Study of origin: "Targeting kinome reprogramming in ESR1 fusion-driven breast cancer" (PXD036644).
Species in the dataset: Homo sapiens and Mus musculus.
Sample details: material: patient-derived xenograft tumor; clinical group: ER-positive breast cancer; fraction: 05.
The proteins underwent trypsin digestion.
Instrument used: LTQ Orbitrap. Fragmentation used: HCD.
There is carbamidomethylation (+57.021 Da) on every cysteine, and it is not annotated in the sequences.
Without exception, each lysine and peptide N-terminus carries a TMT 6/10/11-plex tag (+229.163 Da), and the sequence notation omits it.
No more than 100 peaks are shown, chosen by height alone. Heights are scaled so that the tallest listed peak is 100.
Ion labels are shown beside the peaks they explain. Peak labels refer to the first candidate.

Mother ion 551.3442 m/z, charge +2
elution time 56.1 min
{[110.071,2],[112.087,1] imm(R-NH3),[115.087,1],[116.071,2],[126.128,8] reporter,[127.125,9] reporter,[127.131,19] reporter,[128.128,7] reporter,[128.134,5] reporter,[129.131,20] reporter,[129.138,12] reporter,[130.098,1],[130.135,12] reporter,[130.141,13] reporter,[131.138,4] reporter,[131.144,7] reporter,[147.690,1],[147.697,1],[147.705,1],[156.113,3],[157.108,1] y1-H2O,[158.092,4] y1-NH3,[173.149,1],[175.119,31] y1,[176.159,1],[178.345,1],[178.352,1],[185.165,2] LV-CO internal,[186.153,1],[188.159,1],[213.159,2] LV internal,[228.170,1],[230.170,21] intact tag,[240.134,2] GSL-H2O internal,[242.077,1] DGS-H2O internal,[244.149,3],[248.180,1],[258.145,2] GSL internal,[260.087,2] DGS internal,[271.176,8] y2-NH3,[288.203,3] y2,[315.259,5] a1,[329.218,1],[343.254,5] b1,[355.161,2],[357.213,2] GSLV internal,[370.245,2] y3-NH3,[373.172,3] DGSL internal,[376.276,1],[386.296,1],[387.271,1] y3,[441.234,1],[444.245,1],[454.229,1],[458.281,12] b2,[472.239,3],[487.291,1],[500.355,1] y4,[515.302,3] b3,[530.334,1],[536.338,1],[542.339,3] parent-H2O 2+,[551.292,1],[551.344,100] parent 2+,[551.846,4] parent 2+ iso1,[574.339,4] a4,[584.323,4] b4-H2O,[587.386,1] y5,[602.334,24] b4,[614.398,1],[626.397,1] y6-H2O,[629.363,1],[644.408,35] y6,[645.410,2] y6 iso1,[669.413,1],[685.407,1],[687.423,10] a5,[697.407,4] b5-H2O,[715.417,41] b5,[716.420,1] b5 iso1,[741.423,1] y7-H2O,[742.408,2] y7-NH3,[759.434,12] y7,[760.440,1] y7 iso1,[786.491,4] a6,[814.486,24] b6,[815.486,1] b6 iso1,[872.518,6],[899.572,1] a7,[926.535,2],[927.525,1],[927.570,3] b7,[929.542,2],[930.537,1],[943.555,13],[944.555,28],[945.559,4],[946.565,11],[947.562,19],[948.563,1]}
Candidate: IDGSLVIR
Estimated probability: 99%
Molecular formula: C46[13C]4H89N12[15N]O14 | Matched intensity: 80% | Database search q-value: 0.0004 | Order not shown by the fragments: none